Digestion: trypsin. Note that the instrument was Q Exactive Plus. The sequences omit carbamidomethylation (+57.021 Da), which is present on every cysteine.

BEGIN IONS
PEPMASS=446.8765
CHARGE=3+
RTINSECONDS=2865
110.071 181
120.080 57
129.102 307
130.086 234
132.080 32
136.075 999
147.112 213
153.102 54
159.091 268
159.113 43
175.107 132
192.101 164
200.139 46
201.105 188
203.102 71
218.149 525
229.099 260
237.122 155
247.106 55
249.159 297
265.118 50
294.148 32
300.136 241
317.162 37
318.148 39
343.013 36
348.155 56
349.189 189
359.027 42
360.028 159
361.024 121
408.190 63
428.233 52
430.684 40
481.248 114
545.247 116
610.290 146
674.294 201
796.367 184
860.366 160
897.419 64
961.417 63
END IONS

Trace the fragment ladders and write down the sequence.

The precursor ion at m/z 446.8765 carries charge 3+, so its neutral mass is 1337.608 Da.

y series from the C-terminal end, starting value H2O + H+ (19.018):
y1 147.112: +128.094 = K
y2 294.148: +147.036 = M(+15.99)
y3 408.190: +114.042 = N
y4 545.247: +137.057 = H
y5 674.294: +129.047 = E
y6 860.366: +186.072 = W
y7 961.417: +101.051 = T
End of the y ladder to MH+: 377.20 = a gap, left open

What the steps support is <377.20>TWEHNM[+15.9949]K; they leave the rest open.

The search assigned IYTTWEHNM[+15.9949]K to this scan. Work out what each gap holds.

The gap of 377.20 is IYT, calculated 377.195.
Calculated mass 1337.607 Da; observed 1337.608 Da.

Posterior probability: 99%
What each peak is: immonium H 110.071, y1-H2O 129.102, y1-NH3 130.086, immonium Y 136.075, y1 147.112, immonium W 159.091, internal TT-CO 175.107, internal TT 203.102, internal YT-CO 237.122, internal YT-H2O 247.106, a2 249.159, internal YT 265.118, y2 294.148, y3 408.190, y6++ 430.684, y4-CH4SO 481.248, y4 545.247, y5-CH4SO 610.290, y5 674.294, y6-CH4SO 796.367, y6 860.366, y7-CH4SO 897.419, y7 961.417